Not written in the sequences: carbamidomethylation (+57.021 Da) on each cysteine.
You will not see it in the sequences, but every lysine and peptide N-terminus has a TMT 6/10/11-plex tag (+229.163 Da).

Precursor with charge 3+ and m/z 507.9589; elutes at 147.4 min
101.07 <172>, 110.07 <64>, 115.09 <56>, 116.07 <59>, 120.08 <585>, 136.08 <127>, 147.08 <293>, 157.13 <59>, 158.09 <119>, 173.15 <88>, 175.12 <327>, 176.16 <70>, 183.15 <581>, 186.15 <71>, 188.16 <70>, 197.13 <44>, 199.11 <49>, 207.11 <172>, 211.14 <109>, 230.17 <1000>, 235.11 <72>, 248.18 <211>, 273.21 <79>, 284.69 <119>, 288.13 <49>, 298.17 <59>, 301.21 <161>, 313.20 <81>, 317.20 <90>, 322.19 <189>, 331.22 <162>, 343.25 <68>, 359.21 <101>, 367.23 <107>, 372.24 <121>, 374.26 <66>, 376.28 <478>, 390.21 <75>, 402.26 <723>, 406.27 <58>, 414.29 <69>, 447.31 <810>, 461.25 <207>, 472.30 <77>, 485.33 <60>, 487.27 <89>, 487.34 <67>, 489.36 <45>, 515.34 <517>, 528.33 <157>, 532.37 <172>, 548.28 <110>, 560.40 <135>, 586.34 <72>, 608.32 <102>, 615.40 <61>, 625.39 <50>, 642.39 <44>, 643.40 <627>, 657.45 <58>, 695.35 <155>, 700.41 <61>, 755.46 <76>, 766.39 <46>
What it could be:
- TALQLASFAQSR - 0.99
PTMs: only the fixed ones
Formula: C64[13C]4H113N18[15N]O20
Mass error: +2.3 ppm
Explained intensity: 46%
Residues the ladder does not order: Q10-S11
Ions assigned:
ion	m/z
imm(Q)	101.07
imm(F)	120.08
y1-NH3	158.09
y1	175.12
tag ion	230.17
b1	331.22
a2	374.26
y3	390.21
b2	402.26
y4	461.25
a3	487.34
b3	515.34
y5	608.32
a4	615.40
b4-H2O	625.39
b4	643.40
y6	695.35
y7	766.39

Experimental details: organism=Emiliania huxleyi. Proteins were proteolysed with trypsin. Spectra were acquired by HCD fragmentation; the instrument was Q Exactive HF.